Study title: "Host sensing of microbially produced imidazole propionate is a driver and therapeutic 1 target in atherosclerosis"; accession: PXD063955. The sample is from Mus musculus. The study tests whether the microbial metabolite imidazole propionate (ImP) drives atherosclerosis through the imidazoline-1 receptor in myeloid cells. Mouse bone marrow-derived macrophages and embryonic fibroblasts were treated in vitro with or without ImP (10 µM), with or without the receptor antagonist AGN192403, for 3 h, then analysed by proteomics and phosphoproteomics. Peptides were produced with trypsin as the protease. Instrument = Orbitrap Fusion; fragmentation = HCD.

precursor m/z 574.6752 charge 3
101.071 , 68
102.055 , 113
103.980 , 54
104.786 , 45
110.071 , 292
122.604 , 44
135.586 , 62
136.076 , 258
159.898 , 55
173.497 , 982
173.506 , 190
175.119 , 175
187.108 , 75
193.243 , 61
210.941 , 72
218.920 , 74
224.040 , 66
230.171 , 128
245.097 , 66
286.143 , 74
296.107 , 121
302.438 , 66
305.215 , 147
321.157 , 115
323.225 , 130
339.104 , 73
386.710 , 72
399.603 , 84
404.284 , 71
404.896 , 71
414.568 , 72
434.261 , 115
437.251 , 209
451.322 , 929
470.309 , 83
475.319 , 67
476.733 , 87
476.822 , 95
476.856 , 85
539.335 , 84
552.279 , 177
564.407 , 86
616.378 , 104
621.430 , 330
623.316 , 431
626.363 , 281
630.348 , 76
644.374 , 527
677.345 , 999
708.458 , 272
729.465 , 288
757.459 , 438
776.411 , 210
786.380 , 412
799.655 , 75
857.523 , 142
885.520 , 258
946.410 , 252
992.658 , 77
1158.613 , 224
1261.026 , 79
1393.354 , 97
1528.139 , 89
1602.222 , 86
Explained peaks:
y1 +K[+304.2071]: 451.322
y2 +L: 564.407
y3 +G: 621.430
y4 +S: 708.458
b4: 470.309
b6 +SS: 644.374
b7 +L: 757.459
b8 +Q: 885.520
b11 +ESG: 1158.613
b5-H2O: 539.335
b6-H2O: 626.363
b8-H2O 2+: 434.261
a6: 616.378
a7: 729.465
a8: 857.523
Imm-Q: 101.071
Imm-E: 102.055
whole tag: 305.215
Possible sequences:
1. RLTVSSLQESGLK[+304.2071]: confident
PTMs: a TMTpro tag on K13
Calculated mass: 1721.0008 Da
Precursor error: +1.7 ppm
Matched intensity: 38%
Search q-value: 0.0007
Measured neutral mass: 1721.004 Da